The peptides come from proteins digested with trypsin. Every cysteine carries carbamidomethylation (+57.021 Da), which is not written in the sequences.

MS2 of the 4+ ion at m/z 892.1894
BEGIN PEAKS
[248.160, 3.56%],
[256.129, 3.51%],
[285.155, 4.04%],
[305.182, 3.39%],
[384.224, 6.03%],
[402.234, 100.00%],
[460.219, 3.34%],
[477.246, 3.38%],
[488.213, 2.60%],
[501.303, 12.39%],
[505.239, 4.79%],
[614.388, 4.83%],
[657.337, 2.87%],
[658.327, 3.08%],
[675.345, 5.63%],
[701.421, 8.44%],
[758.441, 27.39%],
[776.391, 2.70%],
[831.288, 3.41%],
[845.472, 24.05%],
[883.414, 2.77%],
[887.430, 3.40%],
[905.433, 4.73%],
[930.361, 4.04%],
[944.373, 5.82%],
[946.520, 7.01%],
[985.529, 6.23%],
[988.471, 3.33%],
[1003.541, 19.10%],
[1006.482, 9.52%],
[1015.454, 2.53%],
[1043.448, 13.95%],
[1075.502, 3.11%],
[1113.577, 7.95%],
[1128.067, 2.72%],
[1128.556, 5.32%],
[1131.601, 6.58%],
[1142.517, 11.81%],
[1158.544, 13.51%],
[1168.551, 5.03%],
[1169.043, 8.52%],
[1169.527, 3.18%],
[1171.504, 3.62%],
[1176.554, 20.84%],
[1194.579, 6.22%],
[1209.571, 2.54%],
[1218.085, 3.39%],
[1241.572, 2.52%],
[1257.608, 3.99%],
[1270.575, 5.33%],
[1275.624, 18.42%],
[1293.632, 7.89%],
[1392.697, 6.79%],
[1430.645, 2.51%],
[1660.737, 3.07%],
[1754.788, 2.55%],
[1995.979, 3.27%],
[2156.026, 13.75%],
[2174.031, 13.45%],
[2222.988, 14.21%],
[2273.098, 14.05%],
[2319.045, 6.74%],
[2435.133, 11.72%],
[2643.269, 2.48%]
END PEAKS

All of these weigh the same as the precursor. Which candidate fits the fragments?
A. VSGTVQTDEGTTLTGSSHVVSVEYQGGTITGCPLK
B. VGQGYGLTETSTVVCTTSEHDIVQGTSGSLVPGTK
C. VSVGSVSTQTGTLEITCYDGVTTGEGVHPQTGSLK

Option B. Matched fragment ions of the b and y series: 8 for A, 24 for B and 0 for C.

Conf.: 99%
Ions assigned: y_4 = 402.234; y_8 = 758.441; y_9 = 845.472; b_12-18 = 1176.554; y_11 = 1003.541; b_13-18 = 1275.624; b_21 = 2222.988; y_22 = 2273.098; y_21-18 = 2156.026; y_21 = 2174.031; y_5 = 501.303; b_23 = 2435.133; b_10 = 1006.482; y_7 = 701.421; y_12-18 = 1113.577; b_13 = 1293.632; y_10 = 946.520; b_14 = 1392.697; b_22-17 = 2319.045; y_12 = 1131.601; y_11-18 = 985.529; y_4-18 = 384.224; b_7 = 675.345; y_6 = 614.388; b_5 = 505.239; b_9 = 905.433; b_3 = 285.155; y_2 = 248.160; internal PGT = 256.129; b_9-18 = 887.430; y_3 = 305.182; b_23^2+ = 1218.085; a_5 = 477.246; internal TVVC = 460.219; b_10-18 = 988.471; y_20-18 = 1995.979; b_11-18 = 1075.502; b_7-18 = 657.337; b_8 = 776.391; b_5-17 = 488.213; b_23-17^2+ = 1209.571; y_26-18 = 2643.269